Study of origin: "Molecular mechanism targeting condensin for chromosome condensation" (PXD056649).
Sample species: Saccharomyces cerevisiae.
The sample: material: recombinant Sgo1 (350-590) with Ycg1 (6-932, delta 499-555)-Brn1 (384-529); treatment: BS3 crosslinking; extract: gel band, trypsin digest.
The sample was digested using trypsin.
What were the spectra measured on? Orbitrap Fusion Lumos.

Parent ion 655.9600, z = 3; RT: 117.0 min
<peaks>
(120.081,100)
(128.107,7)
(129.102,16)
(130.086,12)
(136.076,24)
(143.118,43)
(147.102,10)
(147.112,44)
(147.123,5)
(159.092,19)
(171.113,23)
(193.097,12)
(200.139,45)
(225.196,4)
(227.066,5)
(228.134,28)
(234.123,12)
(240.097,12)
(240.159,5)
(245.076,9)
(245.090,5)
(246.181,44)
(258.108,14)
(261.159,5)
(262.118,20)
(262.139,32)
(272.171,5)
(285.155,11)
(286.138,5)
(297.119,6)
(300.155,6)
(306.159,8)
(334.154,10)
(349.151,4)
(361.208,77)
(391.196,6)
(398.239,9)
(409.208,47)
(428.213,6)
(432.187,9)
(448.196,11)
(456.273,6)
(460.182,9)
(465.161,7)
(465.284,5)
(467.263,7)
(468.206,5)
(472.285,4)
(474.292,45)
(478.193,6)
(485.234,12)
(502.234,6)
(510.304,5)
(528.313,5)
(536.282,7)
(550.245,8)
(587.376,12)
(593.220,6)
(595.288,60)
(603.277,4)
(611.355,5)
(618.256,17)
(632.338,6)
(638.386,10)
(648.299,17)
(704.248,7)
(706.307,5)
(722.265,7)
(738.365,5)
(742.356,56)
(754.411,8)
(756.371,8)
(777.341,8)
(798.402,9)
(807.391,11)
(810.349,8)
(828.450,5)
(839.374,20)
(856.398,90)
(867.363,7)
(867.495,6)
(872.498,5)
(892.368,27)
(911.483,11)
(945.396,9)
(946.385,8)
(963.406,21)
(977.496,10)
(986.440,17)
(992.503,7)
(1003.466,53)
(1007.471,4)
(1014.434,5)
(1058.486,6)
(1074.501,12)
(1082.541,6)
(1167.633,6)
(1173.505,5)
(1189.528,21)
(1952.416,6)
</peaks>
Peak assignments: [(147.112, "y1+ +K"), (262.139, "y2+ +D"), (409.208, "y3+ +F"), (595.288, "y4+ +W"), (742.356, "y5+ +F"), (856.398, "y6+ +N"), (1003.466, "y7+ +F"), (502.234, "y7++"), (1074.501, "y8+ +A"), (1189.528, "y9+ +D"), (171.113, "b2+ +AV"), (300.155, "b3+ +E"), (428.213, "b4+ +Q"), (485.234, "b5+ +G"), (648.299, "b6+ +Y"), (777.341, "b7+ +E"), (892.368, "b8+ +D"), (963.406, "b9+ +A"), (129.102, "y1-H2O+"), (130.086, "y1-NH3+"), (391.196, "y3-H2O+"), (839.374, "y6-NH3+"), (986.440, "y7-NH3+"), (468.206, "b5-NH3+"), (945.396, "b9-H2O+"), (946.385, "b9-NH3+"), (143.118, "a2+"), (227.066, "int(ED-H2O)"), (234.123, "int(FN-CO)"), (240.097, "int(EQ-H2O)"), (245.076, "int(ED)"), (258.108, "int(EQ)"), (262.118, "int(FN)"), (306.159, "int(FW-CO)"), (334.154, "int(FW)"), (349.151, "int(QGY)"), (448.196, "int(NFW)"), (465.161, "int(GYED)"), (478.193, "int(EQGY)"), (120.081, "F immonium"), (136.076, "Y immonium"), (159.092, "W immonium")]
Peptide call: AVEQGYEDAFNFWFDK
Estimated confidence: 99%
Modifications: none
Calculated monoisotopic mass: 1964.8581 Da
Precursor mass error: +0.0 ppm
Intensity explained: 61%
Backbone bonds with an ion: 14 of 15
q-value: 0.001
Neutral mass: 1964.858 Da
Residues the ladder does not order: A1-V2